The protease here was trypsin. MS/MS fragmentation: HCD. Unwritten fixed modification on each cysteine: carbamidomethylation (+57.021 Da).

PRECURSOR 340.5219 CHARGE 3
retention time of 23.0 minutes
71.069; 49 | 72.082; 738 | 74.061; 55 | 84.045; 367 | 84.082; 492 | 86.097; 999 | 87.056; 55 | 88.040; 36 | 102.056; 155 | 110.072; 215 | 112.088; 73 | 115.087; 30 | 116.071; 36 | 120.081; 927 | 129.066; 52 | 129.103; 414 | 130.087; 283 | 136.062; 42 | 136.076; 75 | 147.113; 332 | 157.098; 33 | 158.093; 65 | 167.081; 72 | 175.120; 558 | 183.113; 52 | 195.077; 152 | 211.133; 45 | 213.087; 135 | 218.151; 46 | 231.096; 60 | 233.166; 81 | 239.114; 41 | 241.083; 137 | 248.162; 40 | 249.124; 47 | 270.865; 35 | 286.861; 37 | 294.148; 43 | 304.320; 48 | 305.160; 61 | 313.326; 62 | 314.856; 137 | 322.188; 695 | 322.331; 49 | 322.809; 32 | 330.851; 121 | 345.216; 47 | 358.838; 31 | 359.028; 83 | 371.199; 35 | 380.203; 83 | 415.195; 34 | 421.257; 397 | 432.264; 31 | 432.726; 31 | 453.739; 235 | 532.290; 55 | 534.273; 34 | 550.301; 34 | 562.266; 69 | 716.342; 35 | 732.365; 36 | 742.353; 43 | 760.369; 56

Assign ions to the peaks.
immonium L/I 86.097, immonium F 120.081, immonium K-NH3 84.082, y1-H2O 129.103, immonium E-H2O 84.045, y1 147.113, y1-NH3 130.087, y7^2 453.739, immonium E 102.056, y6^2 380.203, a2 233.166, immonium R-NH3 112.088, internal-FERE 562.266, y1^2 74.061, y3 345.216, y2 248.162, y2-NH3^2 116.071, y6-H2O^2 371.199, internal-ERE 415.195

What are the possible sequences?
LFEREPTK (secure, 99%)

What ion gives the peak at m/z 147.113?
For m/z 147.113, the assignment is y1: the last residue (K), charge 1+.

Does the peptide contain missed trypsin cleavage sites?
1 (after R4).